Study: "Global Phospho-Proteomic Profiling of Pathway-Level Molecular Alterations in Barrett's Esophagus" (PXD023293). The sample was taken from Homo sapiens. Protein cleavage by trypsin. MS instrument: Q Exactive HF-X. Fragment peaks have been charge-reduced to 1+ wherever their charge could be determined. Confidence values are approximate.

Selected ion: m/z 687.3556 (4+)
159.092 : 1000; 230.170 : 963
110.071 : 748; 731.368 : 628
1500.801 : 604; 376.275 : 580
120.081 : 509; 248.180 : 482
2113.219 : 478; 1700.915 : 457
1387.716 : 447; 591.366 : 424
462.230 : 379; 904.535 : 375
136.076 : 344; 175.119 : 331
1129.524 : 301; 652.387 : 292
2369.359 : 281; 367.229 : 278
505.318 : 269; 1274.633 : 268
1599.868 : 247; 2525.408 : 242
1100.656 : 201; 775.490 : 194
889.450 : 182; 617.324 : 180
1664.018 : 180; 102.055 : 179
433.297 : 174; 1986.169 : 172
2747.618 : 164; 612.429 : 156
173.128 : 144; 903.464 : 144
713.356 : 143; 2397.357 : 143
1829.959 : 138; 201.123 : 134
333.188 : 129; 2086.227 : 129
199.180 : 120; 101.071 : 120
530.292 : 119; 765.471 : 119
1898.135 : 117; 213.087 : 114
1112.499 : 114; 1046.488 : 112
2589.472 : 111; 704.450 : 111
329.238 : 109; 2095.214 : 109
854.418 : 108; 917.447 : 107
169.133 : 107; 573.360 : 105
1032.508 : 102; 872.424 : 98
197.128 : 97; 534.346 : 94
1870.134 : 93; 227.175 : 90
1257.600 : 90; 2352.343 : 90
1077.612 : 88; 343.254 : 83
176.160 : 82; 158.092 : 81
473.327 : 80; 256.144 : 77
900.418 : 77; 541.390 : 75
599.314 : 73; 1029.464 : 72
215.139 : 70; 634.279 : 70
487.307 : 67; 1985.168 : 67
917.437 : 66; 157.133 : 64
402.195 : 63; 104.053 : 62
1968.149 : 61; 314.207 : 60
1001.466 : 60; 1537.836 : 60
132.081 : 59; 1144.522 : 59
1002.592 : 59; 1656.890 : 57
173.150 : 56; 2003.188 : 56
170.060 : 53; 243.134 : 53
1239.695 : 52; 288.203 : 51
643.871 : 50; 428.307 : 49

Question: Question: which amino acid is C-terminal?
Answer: Arginine, R.

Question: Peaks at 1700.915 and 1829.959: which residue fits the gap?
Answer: Taking the difference yields 129.044, in agreement with glutamate (E), residue mass 129.043.

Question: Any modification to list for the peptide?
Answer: Yes. Modification(s): a TMT 6/10/11-plex tag on the N-terminus.

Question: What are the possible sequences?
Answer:
- [TMT6plex]-HYSNWETVLILEELRGDEGTR | very strong, 99%

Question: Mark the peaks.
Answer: 102.055 immonium E, 110.071 immonium H, 136.076 immonium Y, 158.092 y1-NH3+, 159.092 immonium W, 173.128 TV-CO internal, 175.119 y1+, 199.180 LI-CO internal, 201.123 TV internal, 215.139 LE-CO internal, 227.175 LI internal, 230.170 tag ion, 243.134 LE internal, 314.207 TVL internal, 333.188 y3+, 367.229 b1+, 462.230 y4+, 530.292 b2+, 599.314 b3-H2O+, 617.324 b3+, 634.279 y6+, 713.356 b4-H2O+, 731.368 b4+, 889.450 a5+, 900.418 b5-NH3+, 903.464 y8+, 917.447 b5+, 1029.464 b6-NH3+, 1032.508 y9+, 1046.488 b6+, 1129.524 b7-H2O+, 1144.522 y10-NH3+, 1257.600 y11-NH3+, 1274.633 y11+, 1387.716 y12+, 1500.801 y13+, 1599.868 y14+, 1700.915 y15+, 1829.959 y16+

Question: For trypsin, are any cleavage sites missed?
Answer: Yes, 1; the enzyme did not cut after R15.

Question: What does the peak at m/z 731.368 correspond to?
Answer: m/z 731.368 = b4+; the first 4 residues (HYSN), charge 1+.

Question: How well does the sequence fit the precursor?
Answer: Compared with the calculated m/z (687.3554), the error amounts to +0.3 ppm.

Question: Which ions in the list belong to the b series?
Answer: b1, b2, b3, b4, b5 and b6.